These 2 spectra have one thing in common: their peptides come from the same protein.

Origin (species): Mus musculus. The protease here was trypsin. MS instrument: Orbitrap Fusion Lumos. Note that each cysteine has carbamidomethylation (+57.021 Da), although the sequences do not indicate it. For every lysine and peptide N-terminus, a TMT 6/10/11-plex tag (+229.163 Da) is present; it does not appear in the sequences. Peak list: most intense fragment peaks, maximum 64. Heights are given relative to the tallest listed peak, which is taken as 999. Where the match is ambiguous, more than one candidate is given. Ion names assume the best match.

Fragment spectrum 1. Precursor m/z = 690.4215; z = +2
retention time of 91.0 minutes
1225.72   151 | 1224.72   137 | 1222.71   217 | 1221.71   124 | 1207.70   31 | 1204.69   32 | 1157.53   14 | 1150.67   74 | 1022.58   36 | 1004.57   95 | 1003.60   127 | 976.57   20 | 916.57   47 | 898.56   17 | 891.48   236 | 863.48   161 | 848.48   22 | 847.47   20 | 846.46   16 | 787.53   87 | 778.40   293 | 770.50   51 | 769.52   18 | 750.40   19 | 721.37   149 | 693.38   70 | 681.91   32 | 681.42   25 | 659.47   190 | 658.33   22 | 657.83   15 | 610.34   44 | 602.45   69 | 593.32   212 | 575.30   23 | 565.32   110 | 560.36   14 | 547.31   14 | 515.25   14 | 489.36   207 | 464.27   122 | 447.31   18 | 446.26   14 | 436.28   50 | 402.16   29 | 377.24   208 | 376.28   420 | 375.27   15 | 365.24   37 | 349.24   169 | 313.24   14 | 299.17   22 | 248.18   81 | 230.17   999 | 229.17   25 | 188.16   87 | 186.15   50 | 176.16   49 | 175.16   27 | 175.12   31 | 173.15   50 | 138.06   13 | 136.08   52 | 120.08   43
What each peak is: 376.28: y1, 489.36: y2, 602.45: y3, 659.47: y4, 787.53: y5, 916.57: y6, 1003.60: y7, 377.24: b1, 464.27: b2, 593.32: b3, 721.37: b4, 778.40: b5, 891.48: b6, 1004.57: b7, 770.50: y5-NH3, 898.56: y6-H2O, 446.26: b2-H2O, 575.30: b3-H2O, 349.24: a1, 436.28: a2, 565.32: a3, 693.38: a4, 750.40: a5, 863.48: a6, 976.57: a7, 681.42: p-H2O++, 681.91: p-NH3++, 299.17: internal-QGL, 402.16: internal-SEQG, 120.08: imm(F), 230.17: tag ion
Best hit: FSEQGLLK
Confidence: 0.99

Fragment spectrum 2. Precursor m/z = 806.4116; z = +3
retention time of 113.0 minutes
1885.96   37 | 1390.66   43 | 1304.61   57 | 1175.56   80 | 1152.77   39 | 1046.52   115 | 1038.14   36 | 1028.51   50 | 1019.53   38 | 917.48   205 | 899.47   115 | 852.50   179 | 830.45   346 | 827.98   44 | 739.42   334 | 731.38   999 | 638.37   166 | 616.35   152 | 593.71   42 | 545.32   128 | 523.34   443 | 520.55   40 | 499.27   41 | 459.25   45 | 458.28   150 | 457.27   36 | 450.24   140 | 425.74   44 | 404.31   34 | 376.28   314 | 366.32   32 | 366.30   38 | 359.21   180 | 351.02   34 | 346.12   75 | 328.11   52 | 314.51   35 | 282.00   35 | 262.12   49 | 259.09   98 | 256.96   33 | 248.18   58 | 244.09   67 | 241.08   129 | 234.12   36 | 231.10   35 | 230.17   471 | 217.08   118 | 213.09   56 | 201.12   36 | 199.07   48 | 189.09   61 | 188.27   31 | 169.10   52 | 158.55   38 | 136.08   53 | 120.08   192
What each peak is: 376.28: y1, 523.34: y2, 638.37: y3, 739.42: y4, 852.50: y5, 359.21: b1, 458.28: b2, 545.32: b3, 616.35: b4, 731.38: b5, 830.45: b6, 917.48: b7, 1046.52: b8, 1175.56: b9, 1304.61: b10, 899.47: b7-H2O, 1028.51: b8-H2O, 189.09: internal-SE-CO, 199.07: internal-SE-H2O, 217.08: internal-SE, 231.10: internal-EE-CO, 234.12: internal-NF-CO, 241.08: internal-EE-H2O, 244.09: internal-EN, 259.09: internal-EE, 262.12: internal-NF, 328.11: internal-SEE-H2O, 346.12: internal-SEE, 120.08: imm(F), 230.17: tag ion
Best hit: EVSADVSEEENFLTDFK
Confidence: 0.99

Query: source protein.
Receptor-type tyrosine-protein phosphatase zeta (Ptprz1, B9EKR1).